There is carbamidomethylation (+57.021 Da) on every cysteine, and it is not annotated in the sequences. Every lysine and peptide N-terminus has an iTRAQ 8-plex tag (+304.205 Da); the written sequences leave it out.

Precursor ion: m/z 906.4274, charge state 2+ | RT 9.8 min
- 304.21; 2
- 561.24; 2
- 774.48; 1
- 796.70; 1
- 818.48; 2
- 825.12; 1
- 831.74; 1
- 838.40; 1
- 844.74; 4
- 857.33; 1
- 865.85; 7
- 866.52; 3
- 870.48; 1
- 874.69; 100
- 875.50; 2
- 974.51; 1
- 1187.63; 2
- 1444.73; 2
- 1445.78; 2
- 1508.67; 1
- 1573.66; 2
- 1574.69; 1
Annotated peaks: 304.21 = y2 +ER | 561.24 = y4 +QE | 838.40 = b4 | 1508.67 = b9
Ranking: {"M[Oxidation]EQERQEQEER": "90%"}
Mods: oxidation on M1
Formula: C64[13C]7H118N23[15N]O29S
Precursor error: -1.1 ppm
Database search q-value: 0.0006
Protein match: Drebrin (Dbn1, Q07266)
Measured neutral mass: 1810.840 Da
Residues whose order the peaks leave open: M1-E4, R5-E7, Q8-E9, E10-R11

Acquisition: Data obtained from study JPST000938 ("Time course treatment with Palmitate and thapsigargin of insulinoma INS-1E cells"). Derived from Rattus rattus. Conditions of this sample: material: INS-1E insulinoma cells; strain: INS-1E. Proteolysis: trypsin. The instrument was LTQ Orbitrap Velos, and the fragmentation method was CID. MS2 resolution: low (0.5 m/z tolerance).